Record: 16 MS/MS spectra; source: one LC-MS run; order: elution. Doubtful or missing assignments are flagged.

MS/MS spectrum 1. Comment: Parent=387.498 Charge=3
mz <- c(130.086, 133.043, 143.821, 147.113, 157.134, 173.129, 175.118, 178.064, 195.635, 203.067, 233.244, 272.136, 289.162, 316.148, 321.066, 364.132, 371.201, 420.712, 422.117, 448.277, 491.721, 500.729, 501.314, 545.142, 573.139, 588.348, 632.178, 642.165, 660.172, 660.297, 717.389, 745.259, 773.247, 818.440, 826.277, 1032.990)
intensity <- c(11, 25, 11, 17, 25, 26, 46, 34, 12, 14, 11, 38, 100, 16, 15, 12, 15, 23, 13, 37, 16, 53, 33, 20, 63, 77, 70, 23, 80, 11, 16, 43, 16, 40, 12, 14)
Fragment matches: 175.118 -> y1 | 289.162 -> y2 | 501.314 -> y4 | 588.348 -> y5 | 420.712 -> y7++ | 500.729 -> y8++ | 321.066 -> b2 | 422.117 -> b3 | 573.139 -> b4 | 660.172 -> b5 | 773.247 -> b6 | 272.136 -> y2-NH3 | 371.201 -> y3-NH3 | 491.721 -> y8-H2O++ | 642.165 -> b5-H2O | 133.043 -> a1 | 545.142 -> a4 | 632.178 -> a5 | 745.259 -> a6
Proposed sequence: C[Carbamidomethyl]C[Carbamidomethyl]TESLVNR and a sodium ion in place of a proton (+21.982 Da), position not fixed by the fragments - 0.90

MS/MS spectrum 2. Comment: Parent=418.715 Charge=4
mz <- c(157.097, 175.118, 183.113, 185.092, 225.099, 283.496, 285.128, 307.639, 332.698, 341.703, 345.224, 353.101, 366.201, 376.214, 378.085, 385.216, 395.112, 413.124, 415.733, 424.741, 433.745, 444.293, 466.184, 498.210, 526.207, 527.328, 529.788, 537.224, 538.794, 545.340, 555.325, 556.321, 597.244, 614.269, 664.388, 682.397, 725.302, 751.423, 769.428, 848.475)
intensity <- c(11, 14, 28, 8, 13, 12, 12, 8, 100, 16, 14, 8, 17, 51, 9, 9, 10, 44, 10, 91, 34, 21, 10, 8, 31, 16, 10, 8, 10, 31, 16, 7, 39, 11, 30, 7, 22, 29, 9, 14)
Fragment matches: no ion series assigned
Proposed sequence: unidentified

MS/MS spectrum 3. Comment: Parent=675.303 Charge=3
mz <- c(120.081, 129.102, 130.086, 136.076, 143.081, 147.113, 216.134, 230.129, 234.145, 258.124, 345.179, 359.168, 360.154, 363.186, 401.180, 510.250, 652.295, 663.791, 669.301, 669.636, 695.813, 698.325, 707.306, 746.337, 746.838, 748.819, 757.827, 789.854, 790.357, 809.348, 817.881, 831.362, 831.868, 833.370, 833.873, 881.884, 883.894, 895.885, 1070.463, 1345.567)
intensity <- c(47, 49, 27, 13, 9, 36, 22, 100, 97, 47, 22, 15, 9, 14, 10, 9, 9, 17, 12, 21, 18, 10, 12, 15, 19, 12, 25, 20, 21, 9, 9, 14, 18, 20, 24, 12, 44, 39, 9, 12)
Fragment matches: 147.113 -> y1 | 234.145 -> y2 | 363.186 -> y3 | 510.250 -> y4 | 698.325 -> y6 | 652.295 -> y11++ | 695.813 -> y12++ | 746.337 -> y13++ | 789.854 -> y14++ | 833.370 -> y15++ | 359.168 -> b3 | 663.791 -> b12++ | 707.306 -> b13++ | 757.827 -> b14++ | 831.362 -> b15++ | 895.885 -> b16++ | 129.102 -> y1-H2O | 130.086 -> y1-NH3 | 216.134 -> y2-H2O | 345.179 -> y3-H2O | 258.124 -> b2-H2O | 748.819 -> b14-H2O++ | 669.301 -> p-H2O+++ | 669.636 -> p-NH3+++ | 120.081 -> immonium F | 136.076 -> immonium Y | 746.838 -> y13++ isotope | 790.357 -> y14++ isotope | 831.868 -> b15++ isotope | 833.873 -> y15++ isotope
Proposed sequence: QFT[Dehydrated]SSTSYNRGDSTFESK - 0.40 or QFTS[Dehydrated]STSYNRGDSTFESK - 0.10

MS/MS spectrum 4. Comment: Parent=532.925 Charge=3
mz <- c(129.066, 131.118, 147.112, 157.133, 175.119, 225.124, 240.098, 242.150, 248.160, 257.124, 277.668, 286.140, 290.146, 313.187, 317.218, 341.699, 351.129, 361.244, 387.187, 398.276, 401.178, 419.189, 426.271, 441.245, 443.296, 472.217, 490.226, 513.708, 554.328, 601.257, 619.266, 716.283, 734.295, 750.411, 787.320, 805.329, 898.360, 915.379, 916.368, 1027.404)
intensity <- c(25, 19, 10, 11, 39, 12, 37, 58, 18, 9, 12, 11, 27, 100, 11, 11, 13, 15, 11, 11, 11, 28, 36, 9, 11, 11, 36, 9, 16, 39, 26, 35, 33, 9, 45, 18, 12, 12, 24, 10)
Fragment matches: no ion series assigned
Proposed sequence: unknown

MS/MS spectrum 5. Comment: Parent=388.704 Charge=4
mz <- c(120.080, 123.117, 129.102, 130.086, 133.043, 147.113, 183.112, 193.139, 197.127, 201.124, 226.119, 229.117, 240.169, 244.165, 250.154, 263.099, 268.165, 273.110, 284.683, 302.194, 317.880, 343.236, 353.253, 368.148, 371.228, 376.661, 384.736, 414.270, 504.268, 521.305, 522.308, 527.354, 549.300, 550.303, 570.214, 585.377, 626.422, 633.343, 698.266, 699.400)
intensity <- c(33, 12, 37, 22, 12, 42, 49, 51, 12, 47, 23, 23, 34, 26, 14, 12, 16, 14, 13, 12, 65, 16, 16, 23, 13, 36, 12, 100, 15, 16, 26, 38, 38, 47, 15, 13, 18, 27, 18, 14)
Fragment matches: 147.113 -> y1 | 343.236 -> y3 | 414.270 -> y4 | 527.354 -> y5 | 626.422 -> y6 | 570.214 -> b5 | 698.266 -> b6 | 129.102 -> y1-H2O | 130.086 -> y1-NH3 | 250.154 -> internal-IAT[Dehydrated]-H2O | 268.165 -> internal-IAT[Dehydrated] | 133.043 -> immonium C(cam)
Proposed sequence: GTHC[Carbamidomethyl]NQVEVIAT[Dehydrated]LK - 0.85
Explained intensity: 32%
Cleavages seen: 7 of 13
Organism: Homo sapiens

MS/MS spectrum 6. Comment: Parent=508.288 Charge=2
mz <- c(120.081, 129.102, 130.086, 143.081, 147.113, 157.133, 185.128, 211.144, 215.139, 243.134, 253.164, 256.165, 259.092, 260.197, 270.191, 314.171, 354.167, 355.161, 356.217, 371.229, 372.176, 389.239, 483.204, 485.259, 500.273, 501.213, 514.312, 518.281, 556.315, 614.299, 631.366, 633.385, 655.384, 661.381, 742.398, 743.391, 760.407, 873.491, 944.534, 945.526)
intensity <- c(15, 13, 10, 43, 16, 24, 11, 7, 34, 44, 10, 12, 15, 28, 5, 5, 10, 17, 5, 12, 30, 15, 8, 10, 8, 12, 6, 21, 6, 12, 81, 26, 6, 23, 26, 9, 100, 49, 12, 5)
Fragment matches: 147.113 -> y1 | 260.197 -> y2 | 389.239 -> y3 | 518.281 -> y4 | 631.366 -> y5 | 760.407 -> y6 | 873.491 -> y7 | 944.534 -> y8 | 143.081 -> b2 | 256.165 -> b3 | 129.102 -> y1-H2O | 130.086 -> y1-NH3 | 371.229 -> y3-H2O | 500.273 -> y4-H2O | 742.398 -> y6-H2O | 157.133 -> internal-AL-CO | 185.128 -> internal-AL | 215.139 -> internal-LE-CO | 243.134 -> internal-LE | 259.092 -> internal-EE | 314.171 -> internal-ALE | 354.167 -> internal-ELE-H2O | 356.217 -> internal-LEL | 372.176 -> internal-ELE | 485.259 -> internal-LELE
Proposed sequence: AALELEELK - 0.99
Explained intensity: 79%
Cleavages seen: 8 of 8
Organism: Homo sapiens
Peptide ends: one end was not made by the enzyme

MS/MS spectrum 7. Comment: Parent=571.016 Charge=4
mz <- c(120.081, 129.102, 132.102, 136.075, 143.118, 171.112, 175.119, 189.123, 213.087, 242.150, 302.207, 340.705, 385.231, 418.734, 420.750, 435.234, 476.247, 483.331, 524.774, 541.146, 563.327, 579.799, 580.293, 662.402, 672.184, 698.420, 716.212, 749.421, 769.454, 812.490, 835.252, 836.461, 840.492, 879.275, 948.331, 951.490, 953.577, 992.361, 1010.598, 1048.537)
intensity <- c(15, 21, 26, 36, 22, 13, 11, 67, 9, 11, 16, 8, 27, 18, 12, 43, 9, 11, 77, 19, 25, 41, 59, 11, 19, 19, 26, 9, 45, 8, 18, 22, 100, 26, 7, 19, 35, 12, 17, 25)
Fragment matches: 175.119 -> y1 | 435.234 -> y3 | 563.327 -> y4 | 662.402 -> y5 | 836.461 -> y7 | 418.734 -> y7++ | 951.490 -> y8 | 476.247 -> y8++ | 1048.537 -> y9 | 524.774 -> y9++ | 716.212 -> b7 | 879.275 -> b8 | 992.361 -> b9 | 579.799 -> y10-H2O++ | 580.293 -> y10-NH3++ | 213.087 -> internal-PD | 242.150 -> internal-IQ | 136.075 -> immonium Y
Proposed sequence: GGETSEMYLIQPDSSVKPYR, carrying an aluminium ion in place of three protons (+23.958 Da) at an undetermined site - 0.90
Organism: Homo sapiens

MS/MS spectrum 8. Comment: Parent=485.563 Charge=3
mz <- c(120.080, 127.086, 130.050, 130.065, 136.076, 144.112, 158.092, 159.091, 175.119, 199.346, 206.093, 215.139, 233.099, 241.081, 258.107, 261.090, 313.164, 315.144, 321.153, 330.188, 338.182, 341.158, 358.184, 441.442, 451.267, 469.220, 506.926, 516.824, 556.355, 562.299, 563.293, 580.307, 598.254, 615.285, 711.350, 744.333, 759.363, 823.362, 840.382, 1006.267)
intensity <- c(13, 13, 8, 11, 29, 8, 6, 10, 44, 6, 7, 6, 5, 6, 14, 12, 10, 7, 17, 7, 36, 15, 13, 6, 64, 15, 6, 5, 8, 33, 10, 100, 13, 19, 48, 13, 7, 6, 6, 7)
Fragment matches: 175.119 -> y1 | 338.182 -> y2 | 451.267 -> y3 | 580.307 -> y4 | 711.350 -> y5 | 840.382 -> y6 | 358.184 -> b2 | 615.285 -> b4 | 744.333 -> b5 | 158.092 -> y1-NH3 | 321.153 -> y2-NH3 | 562.299 -> y4-H2O | 563.293 -> y4-NH3 | 823.362 -> y6-NH3 | 341.158 -> b2-NH3 | 469.220 -> b3-NH3 | 598.254 -> b4-NH3 | 144.112 -> a1 | 330.188 -> a2 | 258.107 -> internal-QE | 261.090 -> internal-EM | 315.144 -> internal-WQ | 136.076 -> immonium Y | 159.091 -> immonium W
Proposed sequence: [Carbamyl]-KWQEEMELYR - 0.90
Explained intensity: 82%
Cleavages seen: 7 of 9
Organism: Homo sapiens

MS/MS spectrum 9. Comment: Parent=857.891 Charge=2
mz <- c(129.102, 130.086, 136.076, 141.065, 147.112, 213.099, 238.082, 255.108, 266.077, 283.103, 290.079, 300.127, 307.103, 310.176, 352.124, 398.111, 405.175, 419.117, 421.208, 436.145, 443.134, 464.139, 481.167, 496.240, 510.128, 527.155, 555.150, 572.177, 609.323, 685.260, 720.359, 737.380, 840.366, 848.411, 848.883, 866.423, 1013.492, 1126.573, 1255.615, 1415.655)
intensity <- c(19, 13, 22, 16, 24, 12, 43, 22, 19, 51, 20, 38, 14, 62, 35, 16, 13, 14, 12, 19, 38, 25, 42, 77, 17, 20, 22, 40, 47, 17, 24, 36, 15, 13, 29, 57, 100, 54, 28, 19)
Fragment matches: no ion series assigned
Proposed sequence: no peptide assigned

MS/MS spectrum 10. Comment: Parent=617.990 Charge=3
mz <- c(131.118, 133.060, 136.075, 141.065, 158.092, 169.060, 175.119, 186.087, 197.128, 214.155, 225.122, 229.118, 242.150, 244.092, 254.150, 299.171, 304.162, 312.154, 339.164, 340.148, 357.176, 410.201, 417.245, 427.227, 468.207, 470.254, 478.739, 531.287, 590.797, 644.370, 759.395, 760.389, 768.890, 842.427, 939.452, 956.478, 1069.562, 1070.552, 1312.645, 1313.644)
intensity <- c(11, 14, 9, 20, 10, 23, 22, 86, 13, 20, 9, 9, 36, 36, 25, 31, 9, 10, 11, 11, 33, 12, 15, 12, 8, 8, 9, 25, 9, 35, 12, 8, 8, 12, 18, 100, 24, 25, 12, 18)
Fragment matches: 175.119 -> y1 | 304.162 -> y2 | 417.245 -> y3 | 531.287 -> y4 | 644.370 -> y5 | 759.395 -> y6 | 842.427 -> y7 | 956.478 -> y8 | 478.739 -> y8++ | 1069.562 -> y9 | 1312.645 -> y11 | 186.087 -> b2 | 299.171 -> b3 | 427.227 -> b4 | 939.452 -> y8-NH3 | 590.797 -> y10-NH3++ | 768.890 -> y13-NH3++ | 169.060 -> b2-NH3 | 410.201 -> b4-NH3 | 158.092 -> a2 | 214.155 -> internal-LQ-CO | 229.118 -> internal-ID | 242.150 -> internal-LQ | 244.092 -> internal-DQ | 312.154 -> internal-T[Dehydrated]DL | 357.176 -> internal-QID | 1313.644 -> y11 isotope
Proposed sequence: ANLQIDQINT[Dehydrated]DLNLER - 0.90
Explained intensity: 79%
Cleavages seen: 13 of 15
Organism: Homo sapiens

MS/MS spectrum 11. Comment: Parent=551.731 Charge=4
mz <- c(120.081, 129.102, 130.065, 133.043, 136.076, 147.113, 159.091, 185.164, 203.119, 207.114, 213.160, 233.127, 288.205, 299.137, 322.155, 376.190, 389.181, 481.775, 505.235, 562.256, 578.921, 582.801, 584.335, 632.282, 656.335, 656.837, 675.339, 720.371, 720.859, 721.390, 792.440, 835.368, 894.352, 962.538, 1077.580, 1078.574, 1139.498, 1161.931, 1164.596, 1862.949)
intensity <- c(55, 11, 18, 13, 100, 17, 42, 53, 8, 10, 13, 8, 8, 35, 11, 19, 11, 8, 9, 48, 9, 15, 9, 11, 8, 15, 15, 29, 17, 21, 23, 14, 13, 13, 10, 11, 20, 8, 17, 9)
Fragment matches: 376.190 -> y4 | 505.235 -> y5 | 562.256 -> y6 | 675.339 -> y7 | 835.368 -> y8 | 389.181 -> b3 | 632.282 -> b5 | 894.352 -> b7 | 233.127 -> a2 | 133.043 -> immonium C(cam) | 136.076 -> immonium Y | 159.091 -> immonium W
Proposed sequence: PYQGWMMVDC[Carbamidomethyl]TC[Carbamidomethyl]LGEGSGR - 0.90
Explained intensity: 39%
Cleavages seen: 8 of 18
Organism: Homo sapiens

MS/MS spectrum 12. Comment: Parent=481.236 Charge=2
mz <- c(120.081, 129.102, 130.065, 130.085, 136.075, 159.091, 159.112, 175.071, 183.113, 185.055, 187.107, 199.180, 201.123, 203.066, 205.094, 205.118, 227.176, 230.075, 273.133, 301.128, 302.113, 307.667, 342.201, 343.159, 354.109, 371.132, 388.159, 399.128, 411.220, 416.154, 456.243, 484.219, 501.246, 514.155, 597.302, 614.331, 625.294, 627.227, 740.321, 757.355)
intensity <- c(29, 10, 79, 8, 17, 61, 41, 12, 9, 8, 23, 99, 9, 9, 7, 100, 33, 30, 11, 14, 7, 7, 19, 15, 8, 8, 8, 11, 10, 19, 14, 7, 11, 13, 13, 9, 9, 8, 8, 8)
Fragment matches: 205.118 -> y2 | 227.176 -> b2 | 342.201 -> b3 | 456.243 -> b4 | 757.355 -> b6 | 187.107 -> y2-H2O | 625.294 -> b5-NH3 | 740.321 -> b6-NH3 | 199.180 -> a2 | 175.071 -> internal-DS-CO | 185.055 -> internal-DS-H2O | 203.066 -> internal-DS | 230.075 -> internal-DN | 273.133 -> internal-NW-CO | 301.128 -> internal-NW | 302.113 -> internal-WD | 343.159 -> internal-LDN | 416.154 -> internal-DNW | 159.091 -> immonium W
Proposed sequence: LLDNWDSV - 0.95
Explained intensity: 61%
Cleavages seen: 4 of 7
Organism: Homo sapiens
Peptide ends: one end was not made by the enzyme

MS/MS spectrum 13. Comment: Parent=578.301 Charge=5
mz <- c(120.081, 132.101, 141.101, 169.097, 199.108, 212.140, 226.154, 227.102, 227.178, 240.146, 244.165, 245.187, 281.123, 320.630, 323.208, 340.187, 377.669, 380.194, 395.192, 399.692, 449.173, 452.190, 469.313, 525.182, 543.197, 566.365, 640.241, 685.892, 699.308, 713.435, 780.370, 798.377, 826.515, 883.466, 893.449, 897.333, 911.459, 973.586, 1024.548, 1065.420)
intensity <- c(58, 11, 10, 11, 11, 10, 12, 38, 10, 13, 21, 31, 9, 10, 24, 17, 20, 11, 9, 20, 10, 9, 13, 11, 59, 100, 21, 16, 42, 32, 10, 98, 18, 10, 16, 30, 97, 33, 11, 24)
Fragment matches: 244.165 -> y2 | 469.313 -> y4 | 566.365 -> y5 | 713.435 -> y6 | 826.515 -> y7 | 973.586 -> y8 | 685.892 -> y13++ | 543.197 -> b4 | 640.241 -> b5 | 320.630 -> b5++ | 897.333 -> b7 | 449.173 -> b7++ | 1065.420 -> b9 | 226.154 -> y2-H2O | 525.182 -> b4-H2O | 141.101 -> internal-PA-CO | 169.097 -> internal-PA | 199.108 -> internal-PE-CO | 227.102 -> internal-PE | 323.208 -> internal-PPK | 340.187 -> internal-PEL | 395.192 -> internal-PAPE | 120.081 -> immonium F
Proposed sequence: [Carbamyl]-THTC[Carbamidomethyl]PPC[Carbamidomethyl]PAPELLGGPSVFLFPPKPK - 0.40

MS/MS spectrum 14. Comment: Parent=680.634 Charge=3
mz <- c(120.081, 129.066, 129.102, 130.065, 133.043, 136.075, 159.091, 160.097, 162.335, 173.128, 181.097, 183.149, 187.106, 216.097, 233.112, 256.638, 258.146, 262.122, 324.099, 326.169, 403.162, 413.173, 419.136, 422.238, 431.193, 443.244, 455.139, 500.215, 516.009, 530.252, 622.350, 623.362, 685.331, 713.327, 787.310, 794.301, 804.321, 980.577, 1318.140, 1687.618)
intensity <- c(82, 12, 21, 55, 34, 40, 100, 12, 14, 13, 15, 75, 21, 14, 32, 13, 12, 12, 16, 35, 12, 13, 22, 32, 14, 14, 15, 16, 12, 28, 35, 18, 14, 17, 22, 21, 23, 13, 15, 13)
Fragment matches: 233.112 -> y2 | 443.244 -> y4 | 216.097 -> b2 | 431.193 -> b4 | 530.252 -> b5 | 804.321 -> b7 | 413.173 -> b4-H2O | 787.310 -> b7-NH3 | 326.169 -> internal-PLD | 403.162 -> internal-IEC[Carbamidomethyl] | 455.139 -> internal-C[Carbamidomethyl]FM[Oxidation] | 500.215 -> internal-C[Carbamidomethyl]PIE | 120.081 -> immonium F | 133.043 -> immonium C(cam)
Proposed sequence: TNTNVNC[Carbamidomethyl]PIEC[Carbamidomethyl]FM[Oxidation]PLDV - 0.85 or TNTNVNC[Carbamidomethyl]P[Oxidation]IEC[Carbamidomethyl]FMPLDV - 0.05
Explained intensity: 36%
Cleavages seen: 6 of 16
Organism: Homo sapiens
Peptide ends: one end was not made by the enzyme

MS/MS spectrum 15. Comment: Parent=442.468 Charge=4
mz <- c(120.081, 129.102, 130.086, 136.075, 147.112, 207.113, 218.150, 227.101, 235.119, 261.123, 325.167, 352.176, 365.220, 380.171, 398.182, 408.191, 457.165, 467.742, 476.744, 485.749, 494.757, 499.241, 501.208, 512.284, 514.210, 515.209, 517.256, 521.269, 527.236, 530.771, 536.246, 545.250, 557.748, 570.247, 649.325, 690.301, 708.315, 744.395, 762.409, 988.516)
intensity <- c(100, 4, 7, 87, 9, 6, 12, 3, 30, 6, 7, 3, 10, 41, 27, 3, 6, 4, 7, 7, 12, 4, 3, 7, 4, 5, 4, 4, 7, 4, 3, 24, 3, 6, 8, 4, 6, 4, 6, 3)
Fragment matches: no ion series assigned
Proposed sequence: not identified

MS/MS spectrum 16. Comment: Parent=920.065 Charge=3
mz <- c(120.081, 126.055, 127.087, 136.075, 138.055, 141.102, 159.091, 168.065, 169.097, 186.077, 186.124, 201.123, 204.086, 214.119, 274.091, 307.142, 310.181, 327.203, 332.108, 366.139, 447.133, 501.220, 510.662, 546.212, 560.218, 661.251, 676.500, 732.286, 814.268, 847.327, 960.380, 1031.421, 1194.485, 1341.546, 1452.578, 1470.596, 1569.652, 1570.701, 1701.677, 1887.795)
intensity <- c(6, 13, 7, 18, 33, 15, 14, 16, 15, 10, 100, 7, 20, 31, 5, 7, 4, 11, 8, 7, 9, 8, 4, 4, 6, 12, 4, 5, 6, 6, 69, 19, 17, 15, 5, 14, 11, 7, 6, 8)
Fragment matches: 307.142 -> y2 | 501.220 -> y4 | 661.251 -> y5 | 847.327 -> y6 | 960.380 -> y7 | 1031.421 -> y8 | 1194.485 -> y9 | 1341.546 -> y10 | 1470.596 -> y11 | 1569.652 -> y12 | 214.119 -> b2 | 327.203 -> b3 | 1452.578 -> y11-H2O | 310.181 -> b3-NH3 | 186.124 -> a2 | 332.108 -> internal-DSE | 447.133 -> internal-DSED | 120.081 -> immonium F | 136.075 -> immonium Y | 159.091 -> immonium W
Proposed sequence: NVLDSEDVWMVEFYAP[Oxidation]WC[Carbamidomethyl]GHC[Carbamidomethyl]K - 0.55 or NVLDSEDVWMVEFYAPW[Oxidation]C[Carbamidomethyl]GHC[Carbamidomethyl]K - 0.20

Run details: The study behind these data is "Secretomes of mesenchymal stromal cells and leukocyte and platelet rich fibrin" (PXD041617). Source organism: Homo sapiens. Sample details: material: L-PRF conditioned medium; extract: conditioned medium, 3 kDa ultrafiltration. Digestion: trypsin. Fragmentation was carried out by HCD, with LTQ Orbitrap Elite as the instrument.